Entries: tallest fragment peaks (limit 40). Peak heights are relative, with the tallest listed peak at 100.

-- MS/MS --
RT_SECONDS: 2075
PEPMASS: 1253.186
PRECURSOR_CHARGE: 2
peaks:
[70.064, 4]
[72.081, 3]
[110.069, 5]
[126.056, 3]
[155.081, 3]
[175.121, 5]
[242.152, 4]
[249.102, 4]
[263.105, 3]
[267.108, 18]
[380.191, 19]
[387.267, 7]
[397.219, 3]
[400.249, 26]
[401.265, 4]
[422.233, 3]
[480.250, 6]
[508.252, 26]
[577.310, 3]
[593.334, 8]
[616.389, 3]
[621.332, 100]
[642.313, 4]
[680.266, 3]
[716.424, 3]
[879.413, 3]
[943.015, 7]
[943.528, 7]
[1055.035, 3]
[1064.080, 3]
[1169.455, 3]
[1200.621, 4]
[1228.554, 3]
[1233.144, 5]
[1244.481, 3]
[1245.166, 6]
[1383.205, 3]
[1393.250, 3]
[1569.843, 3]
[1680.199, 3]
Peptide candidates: {"[Acetyl]-SHIQIPPGLTELLQGYTVEVLR": "fairly high"}
Mods: acetylation on the N-terminus; Elemental formula: C114H185N29O34; Bonds covered: 8 of 21; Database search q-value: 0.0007; Source protein: cAMP-dependent protein kinase type II-alpha regulatory subunit (PRKAR2A, A0A3Q2GUY5); Protein positions: 2-23; Protein's organism: Equus caballus
Explained peaks:
y1	175.121
y3	387.267
y6	716.424
y17++	943.015
b2	267.108
b3	380.191
b4	508.252
b5	621.332
b14	1569.843
b2-H2O	249.102
a4	480.250
a5	593.334
int. PG	155.081
Imm-P	70.064
Imm-V	72.081
Imm-H	110.069

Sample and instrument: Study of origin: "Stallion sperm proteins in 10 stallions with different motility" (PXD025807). Source species: Equus caballus. Digestion: trypsin. Fragmented by CID.